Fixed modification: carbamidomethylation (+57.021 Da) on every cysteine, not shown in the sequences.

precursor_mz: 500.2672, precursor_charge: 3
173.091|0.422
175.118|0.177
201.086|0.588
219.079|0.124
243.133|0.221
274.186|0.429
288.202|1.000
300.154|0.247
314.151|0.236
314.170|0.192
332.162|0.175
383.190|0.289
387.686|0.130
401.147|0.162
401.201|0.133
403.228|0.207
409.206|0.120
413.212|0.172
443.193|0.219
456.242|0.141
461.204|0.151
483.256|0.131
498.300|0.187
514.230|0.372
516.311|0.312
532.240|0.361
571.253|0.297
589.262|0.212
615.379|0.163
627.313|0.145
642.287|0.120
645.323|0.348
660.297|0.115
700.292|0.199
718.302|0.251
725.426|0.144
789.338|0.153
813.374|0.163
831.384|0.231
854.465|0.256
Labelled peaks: no ion series assigned
Interpretation: not identified

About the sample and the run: Derived from Mus musculus. Conditions of this sample: material: neutrophils; treatment: fMLP; bait GST-Rac1-G15A; extract: GST-Rac1-G15A pull-down, high-pH reversed-phase fractions. Enzyme: trypsin. Instrument = Orbitrap Fusion Lumos; fragmentation = HCD.